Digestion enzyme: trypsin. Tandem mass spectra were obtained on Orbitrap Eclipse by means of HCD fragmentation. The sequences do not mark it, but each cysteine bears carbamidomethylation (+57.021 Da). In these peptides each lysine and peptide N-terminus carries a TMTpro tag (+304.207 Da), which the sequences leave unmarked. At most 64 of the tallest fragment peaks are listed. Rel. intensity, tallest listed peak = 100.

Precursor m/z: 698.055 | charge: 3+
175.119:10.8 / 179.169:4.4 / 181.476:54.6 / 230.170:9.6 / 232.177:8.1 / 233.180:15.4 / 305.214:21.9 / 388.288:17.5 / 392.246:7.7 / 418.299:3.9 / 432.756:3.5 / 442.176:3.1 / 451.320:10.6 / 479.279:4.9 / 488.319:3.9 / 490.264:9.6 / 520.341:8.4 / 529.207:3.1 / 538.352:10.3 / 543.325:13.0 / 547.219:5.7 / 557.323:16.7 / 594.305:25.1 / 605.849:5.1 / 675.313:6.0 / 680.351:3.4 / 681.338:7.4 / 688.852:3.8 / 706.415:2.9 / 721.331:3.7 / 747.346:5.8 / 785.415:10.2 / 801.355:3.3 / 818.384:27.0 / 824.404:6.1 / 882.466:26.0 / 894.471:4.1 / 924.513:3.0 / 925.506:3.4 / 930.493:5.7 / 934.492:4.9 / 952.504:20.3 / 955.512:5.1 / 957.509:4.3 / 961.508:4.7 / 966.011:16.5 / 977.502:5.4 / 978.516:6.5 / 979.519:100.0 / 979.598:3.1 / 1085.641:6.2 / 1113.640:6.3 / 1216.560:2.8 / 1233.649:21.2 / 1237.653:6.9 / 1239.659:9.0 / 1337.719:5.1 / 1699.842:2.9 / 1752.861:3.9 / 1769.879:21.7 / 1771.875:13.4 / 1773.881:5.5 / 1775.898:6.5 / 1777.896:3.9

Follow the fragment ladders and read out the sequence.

Precursor m/z 698.055, charge 3+, neutral mass 2091.143 Da.

The y series is read from the C-terminus and starts from water plus a proton (19.018):
y1 451.320: +432.302 = K(+304.21)
y2 538.352: +87.032 = S
y4 785.415: +247.063 = a gap, perhaps C(+57.02) + S
y5 882.466: +97.051 = P
y6 979.519: +97.053 = P
End of the y ladder to MH+: 1112.63 = unidentified residues

b series (read from the N-terminus; start 1.007, a proton):
b1 392.246: +391.239 = S with the terminal +304.21
b2 479.279: +87.033 = S
b3 594.305: +115.026 = D
b4 681.338: +87.033 = S
b5 1113.640: +432.302 = K(+304.21)

Putting the steps together: SSDSKPP(247.063 Da)SK. This is not a full sequence.

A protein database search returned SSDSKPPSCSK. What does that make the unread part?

247.063: SC[+57.0215], 247.063 by calculation
The peptide's calculated mass is 2091.145 Da.

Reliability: secure, 99%
Annotated peaks:
305.214 → whole tag
392.246 → b1
442.176 → int(PPSC)
451.320 → y1
479.279 → b2
490.264 → y6^2
520.341 → y2-H2O
529.207 → int(PPSCS)
538.352 → y2
557.323 → b5^2
594.305 → b3
605.849 → b6^2
681.338 → b4
706.415 → y7^2
785.415 → y4
882.466 → y5
961.508 → y6-H2O
979.519 → y6
1085.641 → a5
1113.640 → b5